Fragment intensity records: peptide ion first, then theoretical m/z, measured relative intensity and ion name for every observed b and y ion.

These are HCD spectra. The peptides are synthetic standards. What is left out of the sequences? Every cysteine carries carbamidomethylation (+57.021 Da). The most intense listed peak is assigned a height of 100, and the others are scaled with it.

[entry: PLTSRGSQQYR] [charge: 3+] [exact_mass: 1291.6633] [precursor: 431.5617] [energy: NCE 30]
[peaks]
175.119 6 <y1>
211.144 5 <b2>
338.182 1 <y2>
466.241 2 <y3>
491.247 6 <y8^2>
541.771 100 <y9^2>
594.299 1 <y4>
598.313 92 <y10^2>
738.353 3 <y6>

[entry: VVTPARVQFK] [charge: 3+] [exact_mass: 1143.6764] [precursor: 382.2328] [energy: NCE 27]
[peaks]
147.113 6 <y1>
199.144 12 <b2>
294.181 6 <y2>
423.253 61 <y7^2>
473.777 100 <y8^2>
521.308 2 <y4>
523.311 19 <y9^2>
748.446 5 <y6>
845.499 18 <y7>

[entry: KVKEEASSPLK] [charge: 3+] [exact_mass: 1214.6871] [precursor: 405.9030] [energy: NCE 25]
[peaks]
147.113 76 <y1>
179.128 6 <y3^2>
222.644 5 <y4^2>
228.171 16 <b2>
243.158 3 <b4^2>
260.197 8 <y2>
266.160 5 <y5^2>
301.679 3 <y6^2>
307.679 7 <b5^2>
343.198 14 <b6^2>
356.266 3 <b3>
357.250 60 <y3>
386.714 6 <b7^2>
430.230 23 <b8^2>
444.282 40 <y4>
478.756 26 <b9^2>
485.308 3 <b4>
494.769 42 <y9^2>
531.314 89 <y5>
535.298 23 <b10^2>
544.303 100 <y10^2>
602.351 44 <y6>
614.351 4 <b5>
685.388 5 <b6>
731.393 12 <y7>
772.420 3 <b7>
859.452 14 <b8>
860.436 27 <y8>

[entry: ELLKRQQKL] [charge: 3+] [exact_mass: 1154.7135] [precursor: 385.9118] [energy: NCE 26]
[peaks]
132.102 13 <y1>
243.134 4 <b2>
260.197 3 <y2>
336.711 9 <y5^2>
400.759 38 <y6^2>
457.301 65 <y7^2>
512.817 100 <b8^2>
513.843 22 <y8^2>
672.415 3 <y5>
800.510 2 <y6>
896.531 3 <b7>

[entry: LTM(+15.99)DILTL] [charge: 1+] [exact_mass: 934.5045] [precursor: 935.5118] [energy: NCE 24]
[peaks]
362.174 4 <b3>
459.318 1 <y4>
477.201 39 <b4>
574.345 1 <y5>
590.285 100 <b5>
703.370 91 <b6>
721.380 6 <y6>
804.417 52 <b7>
822.428 2 <y7>

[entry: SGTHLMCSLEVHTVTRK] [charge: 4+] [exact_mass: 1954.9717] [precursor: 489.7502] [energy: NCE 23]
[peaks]
145.061 5 <b2>
147.113 7 <y1>
314.150 5 <b6^2>
371.222 6 <y6^2>
383.167 6 <b4>
394.165 14 <b7^2>
420.756 12 <y7^2>
437.681 5 <b8^2>
443.903 12 <y11^3>
487.583 5 <y12^3>
496.251 9 <b5>
503.330 3 <y4>
541.819 34 <y9^2>
570.964 100 <y14^3>
585.336 81 <y10^2>
604.647 36 <y15^3>
623.654 40 <y16^3>
627.292 17 <b6>
665.351 53 <y11^2>
730.871 5 <y12^2>
874.355 7 <b8>

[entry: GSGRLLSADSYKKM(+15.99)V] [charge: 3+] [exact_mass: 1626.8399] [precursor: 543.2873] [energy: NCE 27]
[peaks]
118.086 5 <y1>
145.061 4 <b2>
261.159 3 <y4^2>
265.122 14 <y2>
292.679 5 <b6^2>
336.195 10 <b7^2>
342.691 12 <y5^2>
358.183 4 <b4>
371.714 12 <b8^2>
386.207 100 <y6^2>
393.217 11 <y3>
429.227 21 <b9^2>
443.721 27 <y7^2>
471.267 5 <b5>
472.743 8 <b10^2>
479.239 18 <y8^2>
521.312 23 <y4>
522.755 19 <y9^2>
579.297 4 <y10^2>
584.352 33 <b6>
618.323 3 <b12^2>
635.839 3 <y11^2>
671.383 23 <b7>
682.370 53 <b13^2>
684.375 25 <y5>
742.421 32 <b8>
755.888 7 <b14^2>
771.407 19 <y6>
857.448 58 <b9>
886.434 22 <y7>
944.480 11 <b10>
957.471 5 <y8>
1044.503 5 <y9>
1107.543 7 <b11>

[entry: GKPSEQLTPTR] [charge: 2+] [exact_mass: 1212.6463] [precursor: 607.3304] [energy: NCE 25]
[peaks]
186.124 23 <b2>
373.219 6 <y3>
474.267 6 <y4>
499.251 2 <b5>
514.772 100 <y9^2>
587.351 3 <y5>
715.410 5 <y6>
740.394 2 <b7>
841.441 3 <b8>
844.452 3 <y7>
931.484 4 <y8>
1028.537 44 <y9>

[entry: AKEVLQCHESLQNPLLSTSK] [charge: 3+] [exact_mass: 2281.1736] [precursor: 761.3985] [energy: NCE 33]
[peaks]
147.113 15 <y1>
200.139 57 <b2>
234.145 24 <y2>
329.182 40 <b3>
335.193 26 <y3>
373.226 10 <y7^2>
422.225 66 <y4>
428.250 18 <b4>
483.745 3 <b8^2>
535.309 39 <y5>
541.334 11 <b5>
548.266 18 <b9^2>
591.782 25 <b10^2>
648.393 3 <y6>
712.354 19 <b12^2>
745.445 100 <y7>
769.375 40 <b13^2>
807.401 14 <y14^2>
817.901 9 <b14^2>
829.424 8 <b7>
859.488 41 <y8>
871.431 9 <y15^2>
874.443 3 <b15^2>
927.973 39 <y16^2>
966.483 4 <b8>
977.507 29 <y17^2>
987.547 26 <y9>
1042.028 47 <y18^2>
1095.525 9 <b9>
1100.631 12 <y10>
1187.663 26 <y11>
1295.641 4 <b11>
1316.706 15 <y12>
1453.765 7 <y13>

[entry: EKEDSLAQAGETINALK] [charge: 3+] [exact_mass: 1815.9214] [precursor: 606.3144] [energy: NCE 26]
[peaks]
147.113 7 <y1>
258.145 2 <b2>
260.197 4 <y2>
330.208 2 <y6^2>
331.234 5 <y3>
351.669 2 <b6^2>
387.187 9 <b3>
423.240 2 <y8^2>
445.277 15 <y4>
451.217 20 <b8^2>
458.759 5 <y9^2>
486.735 10 <b9^2>
502.214 3 <b4>
522.788 8 <y10^2>
558.361 15 <y5>
579.767 2 <b11^2>
589.246 5 <b5>
630.291 2 <b12^2>
659.409 38 <y6>
702.330 16 <b6>
715.878 13 <y14^2>
773.368 24 <b7>
779.373 1 <b15^2>
788.451 21 <y7>
845.473 100 <y8>
901.426 18 <b8>
916.510 59 <y9>
972.463 4 <b9>
1029.485 2 <b10>
1044.568 8 <y10>